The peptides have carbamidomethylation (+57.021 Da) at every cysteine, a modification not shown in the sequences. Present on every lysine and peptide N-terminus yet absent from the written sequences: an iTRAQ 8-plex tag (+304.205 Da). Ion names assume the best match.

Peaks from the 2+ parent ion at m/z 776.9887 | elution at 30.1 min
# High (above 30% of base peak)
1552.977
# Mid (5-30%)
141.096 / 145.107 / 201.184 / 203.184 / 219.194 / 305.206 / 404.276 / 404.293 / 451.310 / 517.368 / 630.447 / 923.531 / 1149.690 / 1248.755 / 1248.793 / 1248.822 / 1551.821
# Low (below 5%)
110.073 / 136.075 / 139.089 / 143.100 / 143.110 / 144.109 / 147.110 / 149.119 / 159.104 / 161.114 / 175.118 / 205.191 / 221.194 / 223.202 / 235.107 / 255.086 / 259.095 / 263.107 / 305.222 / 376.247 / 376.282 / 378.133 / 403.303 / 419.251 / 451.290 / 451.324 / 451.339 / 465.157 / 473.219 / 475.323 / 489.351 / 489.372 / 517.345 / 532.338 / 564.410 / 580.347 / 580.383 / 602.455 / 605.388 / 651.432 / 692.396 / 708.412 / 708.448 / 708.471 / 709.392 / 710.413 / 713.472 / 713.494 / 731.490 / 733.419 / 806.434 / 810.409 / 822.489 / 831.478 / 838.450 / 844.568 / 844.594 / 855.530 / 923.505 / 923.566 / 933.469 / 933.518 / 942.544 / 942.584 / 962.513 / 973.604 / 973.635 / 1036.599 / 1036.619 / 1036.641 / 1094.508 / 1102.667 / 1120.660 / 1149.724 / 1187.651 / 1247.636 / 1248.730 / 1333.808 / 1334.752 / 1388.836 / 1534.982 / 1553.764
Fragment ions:
ion	m/z
y(1)	451.324
y(3)	709.392
y(4)	822.489
y(5)	923.531
y(6)	1036.619
y(7)	1149.690
b(1)	404.276
b(2)	517.368
b(3)	630.447
b(4)	731.490
b(5)	844.594
b(6)	973.635
b(7)	1102.667
b(4)-18	713.494
a(1)	376.282
a(2)	489.372
a(3)	602.455
prec	1552.977
Candidates:
1. VLLTLEEK (0.99)
Calculated mass: 1551.9697 Da | Precursor mass error: -4.4 ppm | Bonds covered: 7 of 7 | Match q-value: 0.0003 | Residues whose order the peaks leave open: none

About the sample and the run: The sample was sourced from Arachis hypogaea. The peptides result from digestion with trypsin. MS instrument: TripleTOF 5600.